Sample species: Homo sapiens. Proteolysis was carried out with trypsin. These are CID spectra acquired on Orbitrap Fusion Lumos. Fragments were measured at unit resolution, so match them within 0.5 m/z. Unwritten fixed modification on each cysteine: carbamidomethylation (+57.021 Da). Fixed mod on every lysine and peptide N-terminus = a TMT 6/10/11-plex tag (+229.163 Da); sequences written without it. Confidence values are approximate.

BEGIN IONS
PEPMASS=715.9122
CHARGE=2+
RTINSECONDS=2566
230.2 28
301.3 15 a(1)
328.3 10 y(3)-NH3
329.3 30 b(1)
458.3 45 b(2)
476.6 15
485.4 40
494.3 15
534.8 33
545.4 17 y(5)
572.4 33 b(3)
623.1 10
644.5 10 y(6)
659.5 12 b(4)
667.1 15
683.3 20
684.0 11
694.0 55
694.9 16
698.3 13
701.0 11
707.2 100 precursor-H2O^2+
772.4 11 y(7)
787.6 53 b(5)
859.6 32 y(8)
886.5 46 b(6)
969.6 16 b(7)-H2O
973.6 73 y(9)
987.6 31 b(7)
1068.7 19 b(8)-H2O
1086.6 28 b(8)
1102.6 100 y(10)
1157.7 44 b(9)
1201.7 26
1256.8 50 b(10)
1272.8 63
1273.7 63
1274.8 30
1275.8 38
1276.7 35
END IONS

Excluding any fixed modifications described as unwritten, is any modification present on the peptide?
No, nothing to report.

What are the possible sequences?
VENSQVTVAVR
Probability: 99%

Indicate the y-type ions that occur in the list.
y5, y6, y7, y8, y9 and y10.

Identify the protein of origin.
Kinesin-like protein KIF14 (KIF14, Q15058), residues 354 to 364.

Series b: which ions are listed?
b1, b2, b3, b4, b5, b6, b7, b8, b9 and b10.